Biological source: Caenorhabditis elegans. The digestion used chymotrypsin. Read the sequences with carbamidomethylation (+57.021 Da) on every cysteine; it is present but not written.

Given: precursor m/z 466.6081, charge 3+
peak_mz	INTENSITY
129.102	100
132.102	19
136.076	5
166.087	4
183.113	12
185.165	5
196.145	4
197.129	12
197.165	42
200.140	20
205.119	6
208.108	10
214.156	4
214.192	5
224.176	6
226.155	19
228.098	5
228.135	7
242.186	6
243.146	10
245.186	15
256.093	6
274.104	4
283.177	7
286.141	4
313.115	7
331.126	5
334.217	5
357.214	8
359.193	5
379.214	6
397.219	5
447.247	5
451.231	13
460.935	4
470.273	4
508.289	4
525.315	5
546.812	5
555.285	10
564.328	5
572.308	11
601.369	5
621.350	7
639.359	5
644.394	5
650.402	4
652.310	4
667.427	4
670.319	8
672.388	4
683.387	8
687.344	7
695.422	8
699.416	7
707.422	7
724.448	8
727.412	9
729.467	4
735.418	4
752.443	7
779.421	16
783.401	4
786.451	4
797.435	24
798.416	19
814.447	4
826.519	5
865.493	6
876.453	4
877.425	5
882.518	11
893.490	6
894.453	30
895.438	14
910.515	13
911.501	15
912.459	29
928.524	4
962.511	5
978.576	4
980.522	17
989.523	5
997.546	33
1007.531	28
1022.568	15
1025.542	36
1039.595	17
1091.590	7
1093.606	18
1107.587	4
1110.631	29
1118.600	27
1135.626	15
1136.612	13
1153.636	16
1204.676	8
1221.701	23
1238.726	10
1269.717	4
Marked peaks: 132.102 [y1], 245.186 [y2], 601.369 [y5], 729.467 [y6], 826.519 [y7], 1269.717 [y12], 242.186 [b2], 357.214 [b3], 572.308 [b6], 911.501 [b9], 1039.595 [b10], 1153.636 [b11], 224.176 [b2-H2O], 555.285 [b6-NH3], 893.490 [b9-H2O], 447.247 [b9-H2O++], 1022.568 [b10-NH3], 1135.626 [b11-H2O], 1136.612 [b11-NH3], 214.192 [a2], 460.935 [precursor-NH3+++], 699.416 [precursor++], 256.093 [internal DGT-H2O], 274.104 [internal DGT], 283.177 [internal GPK], 286.141 [internal IDG], 331.126 [internal DGTG], 397.219 [internal GPKN], 470.273 [internal NKNI], 695.422 [internal PKNKNI]
First choice: KIDGTGPKNKNIL [0.99]
Modifications: none | Calculated mass: 1396.8038 Da | Matched intensity: 23% | Cleavages seen: 10 of 12 | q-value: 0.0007 | Protein: 2-oxoacid dehydrogenase acyltransferase catalytic domain-containing protein (dlat-2, O45279) | Position in protein: 38-50 | Species: Caenorhabditis elegans | Termini: one end was not made by the enzyme | Order taken from the database: G4-G6